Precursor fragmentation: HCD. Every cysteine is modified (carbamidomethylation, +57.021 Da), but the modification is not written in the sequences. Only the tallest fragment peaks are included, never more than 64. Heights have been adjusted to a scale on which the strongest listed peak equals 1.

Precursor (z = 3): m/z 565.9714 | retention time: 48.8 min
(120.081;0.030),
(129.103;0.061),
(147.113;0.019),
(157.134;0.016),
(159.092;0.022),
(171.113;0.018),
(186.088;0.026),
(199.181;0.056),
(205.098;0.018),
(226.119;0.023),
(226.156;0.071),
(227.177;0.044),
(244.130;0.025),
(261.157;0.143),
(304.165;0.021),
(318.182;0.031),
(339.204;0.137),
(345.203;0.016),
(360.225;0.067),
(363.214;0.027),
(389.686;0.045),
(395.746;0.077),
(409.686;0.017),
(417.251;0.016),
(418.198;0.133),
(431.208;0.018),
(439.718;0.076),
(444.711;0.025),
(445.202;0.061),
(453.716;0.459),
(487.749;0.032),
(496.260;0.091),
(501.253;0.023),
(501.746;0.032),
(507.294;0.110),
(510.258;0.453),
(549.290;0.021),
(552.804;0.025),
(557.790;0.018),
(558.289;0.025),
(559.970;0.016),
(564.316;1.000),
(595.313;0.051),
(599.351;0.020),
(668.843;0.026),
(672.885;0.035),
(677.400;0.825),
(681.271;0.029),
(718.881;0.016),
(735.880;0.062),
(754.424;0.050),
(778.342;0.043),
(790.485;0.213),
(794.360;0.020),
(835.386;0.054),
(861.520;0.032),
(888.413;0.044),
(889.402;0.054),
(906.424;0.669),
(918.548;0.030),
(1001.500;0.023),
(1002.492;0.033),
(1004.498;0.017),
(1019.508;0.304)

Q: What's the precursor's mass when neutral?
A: 1694.892 Da; that is (m/z − 1.00728) times 3.

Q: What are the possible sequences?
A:
1. KPHWNDGAILGFVNK	high

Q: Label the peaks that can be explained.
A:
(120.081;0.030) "imm(F)",
(129.103;0.061) "y1-H2O",
(147.113;0.019) "y1",
(157.134;0.016) "?",
(159.092;0.022) "imm(W)",
(171.113;0.018) "internal-LG",
(186.088;0.026) "?",
(199.181;0.056) "internal-IL-CO",
(205.098;0.018) "internal-GF",
(226.119;0.023) "?",
(226.156;0.071) "b2",
(227.177;0.044) "internal-IL",
(244.130;0.025) "y2-NH3",
(261.157;0.143) "y2",
(304.165;0.021) "internal-GFV",
(318.182;0.031) "internal-LGF",
(339.204;0.137) "y6++",
(345.203;0.016) "b3-H2O",
(360.225;0.067) "y3",
(363.214;0.027) "b3",
(389.686;0.045) "b6++",
(395.746;0.077) "y7++",
(409.686;0.017) "b7-NH3++",
(417.251;0.016) "internal-LGFV",
(418.198;0.133) "b7++",
(431.208;0.018) "?",
(439.718;0.076) "?",
(444.711;0.025) "b8-H2O++",
(445.202;0.061) "b8-NH3++",
(453.716;0.459) "b8++",
(487.749;0.032) "?",
(496.260;0.091) "?",
(501.253;0.023) "b9-H2O++",
(501.746;0.032) "b9-NH3++",
(507.294;0.110) "y4",
(510.258;0.453) "b9++",
(549.290;0.021) "b4",
(552.804;0.025) "?",
(557.790;0.018) "b10-H2O++",
(558.289;0.025) "b10-NH3++",
(559.970;0.016) "prec-H2O+++",
(564.316;1.000) "y5",
(595.313;0.051) "b11++",
(599.351;0.020) "?",
(668.843;0.026) "b12++",
(672.885;0.035) "?",
(677.400;0.825) "y6",
(681.271;0.029) "?",
(718.881;0.016) "?",
(735.880;0.062) "y13++",
(754.424;0.050) "?",
(778.342;0.043) "?",
(790.485;0.213) "y7",
(794.360;0.020) "?",
(835.386;0.054) "b7",
(861.520;0.032) "y8",
(888.413;0.044) "b8-H2O",
(889.402;0.054) "b8-NH3",
(906.424;0.669) "b8",
(918.548;0.030) "y9",
(1001.500;0.023) "b9-H2O",
(1002.492;0.033) "?",
(1004.498;0.017) "?",
(1019.508;0.304) "b9"